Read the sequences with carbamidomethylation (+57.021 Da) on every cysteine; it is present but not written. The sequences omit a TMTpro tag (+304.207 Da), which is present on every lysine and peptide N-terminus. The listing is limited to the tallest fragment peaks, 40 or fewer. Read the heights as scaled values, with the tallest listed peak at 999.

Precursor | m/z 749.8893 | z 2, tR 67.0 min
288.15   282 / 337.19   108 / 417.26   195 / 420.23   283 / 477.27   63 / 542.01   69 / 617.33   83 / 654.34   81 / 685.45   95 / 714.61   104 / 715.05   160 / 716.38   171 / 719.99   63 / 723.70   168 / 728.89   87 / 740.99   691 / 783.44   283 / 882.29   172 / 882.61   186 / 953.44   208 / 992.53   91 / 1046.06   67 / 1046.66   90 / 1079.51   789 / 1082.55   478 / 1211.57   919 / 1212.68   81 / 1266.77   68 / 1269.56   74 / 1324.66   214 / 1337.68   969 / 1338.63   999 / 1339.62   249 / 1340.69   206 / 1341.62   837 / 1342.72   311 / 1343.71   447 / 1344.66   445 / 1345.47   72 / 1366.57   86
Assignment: DSFEVAEELR [very high]
Modified residues: only the fixed ones | Monoisotopic mass: 1497.7636 Da | Explained intensity: 44% | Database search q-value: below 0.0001 | Protein match: VWFA domain-containing protein (KY5_1103, A0A291Q310) | Organism: Streptomyces formicae | Observed mass: 1497.764 Da | Order taken from the database: none
Ions assigned:
y2 288.15
y3 417.26
b1 420.23
y5 617.33
b3 654.34
y6 716.38
parent-18^2+ 740.99
b4 783.44
b6 953.44
y8 992.53
y9 1079.51
b7 1082.55
b8 1211.57
b8 13C 1212.68
b9 1324.66

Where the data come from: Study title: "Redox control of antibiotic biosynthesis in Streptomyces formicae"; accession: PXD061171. This sample is of Streptomyces formicae origin. Recorded for this sample: material: whole-cell biomass; medium: SFM agar; time: 5 days growth. Protease: trypsin. The instrument in this experiment was Orbitrap Eclipse; ions were fragmented by CID. Fragment tolerance: 0.5 m/z.